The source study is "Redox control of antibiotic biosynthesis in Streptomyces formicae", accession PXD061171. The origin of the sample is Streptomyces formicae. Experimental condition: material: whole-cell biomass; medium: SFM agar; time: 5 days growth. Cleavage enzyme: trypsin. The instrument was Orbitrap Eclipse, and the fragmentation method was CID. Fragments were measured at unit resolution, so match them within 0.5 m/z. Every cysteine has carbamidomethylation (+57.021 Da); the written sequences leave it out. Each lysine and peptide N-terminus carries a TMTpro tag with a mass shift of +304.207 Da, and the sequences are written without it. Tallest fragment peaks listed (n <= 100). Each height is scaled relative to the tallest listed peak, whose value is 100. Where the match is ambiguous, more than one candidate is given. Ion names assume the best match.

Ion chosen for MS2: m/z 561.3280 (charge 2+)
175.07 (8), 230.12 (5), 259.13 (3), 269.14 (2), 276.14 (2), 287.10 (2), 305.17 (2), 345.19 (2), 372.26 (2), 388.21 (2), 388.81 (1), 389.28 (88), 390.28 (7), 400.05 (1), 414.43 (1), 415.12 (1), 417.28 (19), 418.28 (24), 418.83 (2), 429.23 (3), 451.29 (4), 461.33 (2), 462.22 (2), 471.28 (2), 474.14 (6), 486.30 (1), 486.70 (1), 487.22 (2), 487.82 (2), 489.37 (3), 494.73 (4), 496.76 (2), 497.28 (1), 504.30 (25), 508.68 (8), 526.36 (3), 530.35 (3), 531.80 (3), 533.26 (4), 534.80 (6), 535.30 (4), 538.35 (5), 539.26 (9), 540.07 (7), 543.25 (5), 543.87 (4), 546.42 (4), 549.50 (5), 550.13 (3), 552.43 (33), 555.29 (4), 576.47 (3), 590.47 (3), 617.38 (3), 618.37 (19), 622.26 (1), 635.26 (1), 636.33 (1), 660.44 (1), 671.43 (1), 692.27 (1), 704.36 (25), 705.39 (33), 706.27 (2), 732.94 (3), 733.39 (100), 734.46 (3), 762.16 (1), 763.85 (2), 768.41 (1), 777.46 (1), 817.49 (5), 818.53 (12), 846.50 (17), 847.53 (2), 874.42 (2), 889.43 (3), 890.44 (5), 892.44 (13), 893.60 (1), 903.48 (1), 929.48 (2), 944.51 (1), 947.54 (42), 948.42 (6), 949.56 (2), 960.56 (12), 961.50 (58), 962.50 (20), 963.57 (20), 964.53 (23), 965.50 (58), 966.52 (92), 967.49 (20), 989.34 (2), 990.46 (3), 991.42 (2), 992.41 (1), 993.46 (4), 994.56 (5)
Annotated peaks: 733.39 b4, 389.28 y3, 947.54 b6, 552.43 p-H2O^2+, 504.30 y4, 704.36 y6, 418.28 b1, 618.37 b3, 846.50 b5, 818.53 a5, 175.07 y1, 948.42 b6 iso1, 489.37 b2, 259.13 y2-NH3, 590.47 a3, 734.46 b4 iso1, 487.22 y4-NH3, 847.53 b5 iso1
Shortlist:
#1 IAEDITR	0.65
#2 LAEDLTR	0.30
Precursor neutral mass: 1120.641 Da